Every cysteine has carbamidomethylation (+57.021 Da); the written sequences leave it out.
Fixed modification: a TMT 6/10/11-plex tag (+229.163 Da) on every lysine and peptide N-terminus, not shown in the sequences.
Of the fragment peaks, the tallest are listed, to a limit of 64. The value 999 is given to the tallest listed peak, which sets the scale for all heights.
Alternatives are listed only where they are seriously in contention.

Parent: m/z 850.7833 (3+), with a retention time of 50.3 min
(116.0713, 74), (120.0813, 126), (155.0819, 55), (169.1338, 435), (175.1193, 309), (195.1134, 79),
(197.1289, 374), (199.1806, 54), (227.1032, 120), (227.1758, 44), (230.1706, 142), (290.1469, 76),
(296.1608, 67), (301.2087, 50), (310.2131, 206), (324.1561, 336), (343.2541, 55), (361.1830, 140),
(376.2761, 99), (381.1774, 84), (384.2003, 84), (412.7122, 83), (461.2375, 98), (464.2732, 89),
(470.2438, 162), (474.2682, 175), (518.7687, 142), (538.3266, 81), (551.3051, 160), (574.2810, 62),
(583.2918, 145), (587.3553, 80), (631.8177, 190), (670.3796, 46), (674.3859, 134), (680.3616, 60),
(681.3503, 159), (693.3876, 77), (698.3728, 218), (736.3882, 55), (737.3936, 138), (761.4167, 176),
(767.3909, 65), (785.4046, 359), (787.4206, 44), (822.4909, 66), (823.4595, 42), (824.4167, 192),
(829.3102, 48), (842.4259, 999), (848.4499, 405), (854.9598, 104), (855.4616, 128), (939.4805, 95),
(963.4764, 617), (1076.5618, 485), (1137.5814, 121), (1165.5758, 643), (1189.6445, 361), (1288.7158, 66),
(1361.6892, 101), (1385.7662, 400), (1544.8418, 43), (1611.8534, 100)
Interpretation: AYSFSGPPEPVLLDSSSILADR
Reliability: 99%
Other contenders: -
Mods: only the fixed ones | Monoisotopic mass: 2549.3216 Da | Precursor error: +2.5 ppm | Bonds covered: 20 of 21 | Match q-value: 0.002 | Protein: Protein transport protein SEC23 (Sec23a, F7F6X6) | Species: Rattus norvegicus
Marked peaks: 842.4259 [b6] | 1165.5758 [b9] | 963.4764 [y9] | 1076.5618 [y10] | 169.1338 [PV-CO internal] | 848.4499 [y8] | 1385.7662 [y13] | 197.1289 [PV internal] | 1189.6445 [y11] | 785.4046 [b5] | 324.1561 [PPE internal] | 175.1193 [y1] | 698.3728 [b4] | 310.2131 [PVL internal] | 824.4167 [b6-H2O] | 761.4167 [y7] | 474.2682 [y4] | 551.3051 [b3] | 230.1706 [tag ion] | 361.1830 [y3] | 674.3859 [y6] | 855.4616 [y16²⁺+i] | 120.0813 [Imm-F] | 1137.5814 [a9] | 227.1032 [PE internal] | 854.9598 [y16²⁺] | 1361.6892 [b11] | 1611.8534 [y15] | 939.4805 [b7] | 464.2732 [b2] | 381.1774 [GPPE internal] | 538.3266 [PVLLD internal] | 587.3553 [y5] | 195.1134 [PP internal] | 693.3876 [y13²⁺] | 290.1469 [y2] | 1288.7158 [y12] | 767.3909 [b5-H2O] | 680.3616 [b4-H2O] | 155.0819 [GP internal] | 199.1806 [LL-CO internal] | 301.2087 [b1] | 670.3796 [a4] | 227.1758 [LL internal]

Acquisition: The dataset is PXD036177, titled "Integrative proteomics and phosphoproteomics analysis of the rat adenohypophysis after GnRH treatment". The sample is from Rattus norvegicus. Conditions of this sample: material: adenohypophysis; multiplexed conditions: negative control and GnRH (gonadorelin) treated. The proteins were cleaved with trypsin. For these measurements the instrument was Q Exactive HF and fragmentation was done by HCD.